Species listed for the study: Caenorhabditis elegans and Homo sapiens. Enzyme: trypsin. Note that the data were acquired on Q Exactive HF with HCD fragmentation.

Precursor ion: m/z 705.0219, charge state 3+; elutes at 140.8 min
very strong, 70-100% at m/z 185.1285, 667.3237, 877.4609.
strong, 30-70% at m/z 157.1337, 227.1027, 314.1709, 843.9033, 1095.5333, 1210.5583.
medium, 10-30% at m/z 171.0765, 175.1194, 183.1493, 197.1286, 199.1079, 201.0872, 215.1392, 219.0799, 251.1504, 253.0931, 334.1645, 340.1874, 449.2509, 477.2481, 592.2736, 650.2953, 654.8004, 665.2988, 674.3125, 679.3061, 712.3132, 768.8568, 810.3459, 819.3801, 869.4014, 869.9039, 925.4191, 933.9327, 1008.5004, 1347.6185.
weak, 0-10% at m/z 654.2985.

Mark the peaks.
mz,ion
175.1194,y1
667.3237,y5
334.1645,y5^2
877.4609,y7
1008.5004,y8
1095.5333,y9
1210.5583,y10
1347.6185,y11
674.3125,y11^2
843.9033,y14^2
185.1285,b2
314.1709,b3
650.2953,y5-17
157.1337,a2
199.1079,int PE-28
201.0872,int AE
219.0799,int SM
227.1027,int PE
251.1504,int LH
253.0931,int HD
340.1874,int EIP
477.2481,int PELH
592.2736,int PELHD
679.3061,int PELHDS

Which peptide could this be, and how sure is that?
LAEIPELHDSMPLPYMTR
P(correct): 0.99

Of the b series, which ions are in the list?
b2 and b3.

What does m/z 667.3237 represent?
That peak, m/z 667.3237, is y5: the last 5 residues (PYMTR), charge 1+.

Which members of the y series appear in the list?
y1, y5, y7, y8, y9, y10, y11 and y14.